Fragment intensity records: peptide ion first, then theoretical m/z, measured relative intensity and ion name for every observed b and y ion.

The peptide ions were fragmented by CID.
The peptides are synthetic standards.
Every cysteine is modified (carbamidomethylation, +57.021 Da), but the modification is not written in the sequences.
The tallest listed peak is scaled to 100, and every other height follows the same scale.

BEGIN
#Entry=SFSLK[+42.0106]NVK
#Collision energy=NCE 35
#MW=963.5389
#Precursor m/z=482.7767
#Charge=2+
idx, mass, I(rel), annotation
1, 147.113, 2, y1
2, 235.108, 27, b2
3, 246.181, 1, y2
4, 322.140, 6, b3
5, 360.224, 9, y3
6, 365.727, 11, y6^2
7, 435.224, 2, b4
8, 439.261, 3, y7^2
9, 530.330, 15, y4
10, 605.329, 4, b5
11, 643.414, 11, y5
12, 719.372, 1, b6
13, 730.446, 100, y6
14, 818.441, 5, b7
END

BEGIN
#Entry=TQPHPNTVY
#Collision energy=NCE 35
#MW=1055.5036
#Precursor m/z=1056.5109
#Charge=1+
idx, mass, I(rel), annotation
1, 464.225, 13, b4
2, 593.293, 30, y5
3, 675.321, 4, b6
4, 730.352, 2, y6
5, 776.369, 7, b7
6, 827.405, 100, y7
7, 875.437, 55, b8
END

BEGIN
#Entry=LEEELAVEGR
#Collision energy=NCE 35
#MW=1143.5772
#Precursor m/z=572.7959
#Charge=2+
idx, mass, I(rel), annotation
1, 175.119, 2, y1
2, 232.140, 20, y2
3, 243.134, 29, b2
4, 361.183, 51, y3
5, 372.177, 14, b3
6, 387.211, 1, y7^2
7, 451.733, 8, y8^2
8, 460.251, 65, y4
9, 501.219, 17, b4
10, 516.254, 8, y9^2
11, 531.289, 90, y5
12, 614.303, 35, b5
13, 644.373, 30, y6
14, 685.340, 38, b6
15, 773.415, 23, y7
16, 784.409, 36, b7
17, 902.458, 100, y8
18, 913.451, 20, b8
19, 970.473, 4, b9
20, 1031.500, 4, y9
END

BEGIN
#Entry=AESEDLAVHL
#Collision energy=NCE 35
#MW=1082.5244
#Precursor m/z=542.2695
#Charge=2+
idx, mass, I(rel), annotation
1, 201.087, 30, b2
2, 269.161, 27, y2
3, 288.119, 5, b3
4, 368.229, 14, y3
5, 417.162, 5, b4
6, 439.266, 39, y4
7, 442.230, 22, y8^2
8, 476.722, 23, b9^2
9, 506.751, 3, y9^2
10, 532.189, 5, b5
11, 552.350, 11, y5
12, 645.273, 18, b6
13, 667.377, 23, y6
14, 716.310, 8, b7
15, 796.420, 12, y7
16, 815.378, 19, b8
17, 883.452, 100, y8
18, 952.437, 4, b9
END

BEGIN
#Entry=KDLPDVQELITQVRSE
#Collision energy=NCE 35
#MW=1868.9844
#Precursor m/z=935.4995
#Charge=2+
idx, mass, I(rel), annotation
1, 357.213, 16, b3
2, 391.194, 15, y3
3, 454.266, 1, b4
4, 473.272, 4, y8^2
5, 490.262, 19, y4
6, 519.777, 1, b9^2
7, 569.293, 28, b5
8, 601.822, 3, y10^2
9, 618.321, 20, y5
10, 651.357, 3, y11^2
11, 668.361, 16, b6
12, 708.870, 1, y12^2
13, 719.368, 100, y6
14, 740.406, 2, b13^2
15, 757.396, 19, y13^2
16, 796.420, 18, b7
17, 813.938, 45, y14^2
18, 818.457, 15, b14^2
19, 832.452, 50, y7
20, 861.973, 22, b15^2
21, 871.452, 8, y15^2
22, 925.463, 7, b8
23, 945.536, 38, y8
24, 1038.547, 19, b9
25, 1074.579, 46, y9
26, 1151.631, 40, b10
27, 1202.638, 59, y10
28, 1252.678, 10, b11
29, 1301.706, 62, y11
30, 1380.737, 10, b12
31, 1416.733, 10, y12
32, 1479.805, 14, b13
33, 1513.786, 93, y13
34, 1626.870, 13, y14
35, 1741.897, 13, y15
END